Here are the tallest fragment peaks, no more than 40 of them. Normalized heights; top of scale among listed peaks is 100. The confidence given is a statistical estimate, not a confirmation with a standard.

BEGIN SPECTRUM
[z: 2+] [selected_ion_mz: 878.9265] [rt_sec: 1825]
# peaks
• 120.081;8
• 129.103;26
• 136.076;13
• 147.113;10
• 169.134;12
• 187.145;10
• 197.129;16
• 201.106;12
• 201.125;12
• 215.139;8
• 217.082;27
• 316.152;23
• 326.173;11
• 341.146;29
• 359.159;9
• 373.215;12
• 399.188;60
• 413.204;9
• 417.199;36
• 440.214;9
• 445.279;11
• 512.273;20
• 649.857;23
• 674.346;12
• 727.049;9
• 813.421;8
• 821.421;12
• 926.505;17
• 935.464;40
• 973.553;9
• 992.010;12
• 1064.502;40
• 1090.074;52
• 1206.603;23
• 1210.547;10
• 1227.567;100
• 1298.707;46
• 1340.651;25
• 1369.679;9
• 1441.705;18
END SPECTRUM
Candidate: TDVTIYENFNDNLAK
Assignment confidence: 99%
Calculated monoisotopic mass: 1755.8315 Da | Precursor error: +3.9 ppm | Intensity explained: 64% | From protein: Conserved hypothetical archaeal protein (MMP0358, Q6M0B3) | Residues: 356-370 | Observed mass: 1755.838 Da
What each peak is:
- 1227.567: y10
- 399.188: b4-H2O
- 935.464: y8
- 1064.502: y9
- 417.199: b4
- 217.082: b2
- 129.103: y1-H2O
- 1340.651: y11
- 316.152: b3
- 512.273: b5-H2O
- 1441.705: y12
- 197.129: int(TI-H2O)
- 136.076: imm(Y)
- 821.421: y7
- 201.125: y2-NH3
- 674.346: y6
- 445.279: y4
- 147.113: y1
- 187.145: int(TI-CO)
- 1210.547: y10-NH3
- 215.139: int(TI)
- 120.081: imm(F)

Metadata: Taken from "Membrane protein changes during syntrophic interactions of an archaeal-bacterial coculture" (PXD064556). Species in the dataset: Nitratidesulfovibrio vulgaris str. Hildenborough and Methanococcus maripaludis S2. Conditions of this sample: treatment: monoculture; material: whole cells; medium: CCMA medium, anaerobic, 37 °C; time: stationary phase. The protease here was trypsin. Spectra from Orbitrap Exploris 480, fragmentation method HCD.